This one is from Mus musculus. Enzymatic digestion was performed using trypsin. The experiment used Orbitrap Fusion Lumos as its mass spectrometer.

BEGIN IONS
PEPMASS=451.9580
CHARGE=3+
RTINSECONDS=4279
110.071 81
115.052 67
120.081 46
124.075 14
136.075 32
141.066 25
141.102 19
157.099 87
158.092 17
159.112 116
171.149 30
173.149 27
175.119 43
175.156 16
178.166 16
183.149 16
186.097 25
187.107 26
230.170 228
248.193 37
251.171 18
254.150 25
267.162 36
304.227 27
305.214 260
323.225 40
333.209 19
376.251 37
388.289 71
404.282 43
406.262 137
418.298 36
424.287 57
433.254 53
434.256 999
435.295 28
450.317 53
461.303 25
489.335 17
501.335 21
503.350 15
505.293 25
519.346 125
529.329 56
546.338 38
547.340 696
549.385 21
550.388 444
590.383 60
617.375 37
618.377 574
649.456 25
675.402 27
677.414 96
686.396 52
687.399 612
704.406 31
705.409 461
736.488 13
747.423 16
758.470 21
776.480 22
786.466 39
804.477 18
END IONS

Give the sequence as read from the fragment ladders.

For precursor m/z 451.9580 and charge 3+: neutral mass 1352.852 Da.

y ladder, starting at 19.018 for water plus a proton, read from the C-terminus:
y2 550.388: +531.370 = perhaps K(+304.21) + V (order unknown)
y3 649.456: +99.068 = V
y4 736.488: +87.032 = S
Gap from the last y ion to MH+: 617.37 = an open gap

b series from the N-terminal end, starting value H+ (1.007):
b1 434.256: +433.249 = E with the terminal +304.21
b2 547.340: +113.084 = L/I
b3 618.377: +71.037 = A
b4 705.409: +87.032 = S
b5 804.477: +99.068 = V
From the final b ion to the full peptide (MH+, water subtracted): 531.37 = perhaps K(+304.21) + V (order unknown)

Putting the steps together: [TMTpro]-ELASV<531.370>. This is not a full sequence. Each L may be isoleucine.

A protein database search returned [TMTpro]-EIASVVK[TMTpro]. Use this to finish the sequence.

VK[TMTpro] weighs 531.371, for the gap of 531.370.
Peptide mass: 1352.852 Da (calculated).

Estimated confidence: 0.95
Annotation:
- int(SV-CO), 159.112
- int(SV), 187.107
- whole tag, 305.214
- a1+, 406.262
- b1+, 434.256
- a2+, 519.346
- b2-H2O+, 529.329
- b2+, 547.340
- y2+, 550.388
- a3+, 590.383
- b3+, 618.377
- y3+, 649.456
- a4+, 677.414
- b4-H2O+, 687.399
- b4+, 705.409
- y4+, 736.488
- a5+, 776.480
- b5-H2O+, 786.466
- b5+, 804.477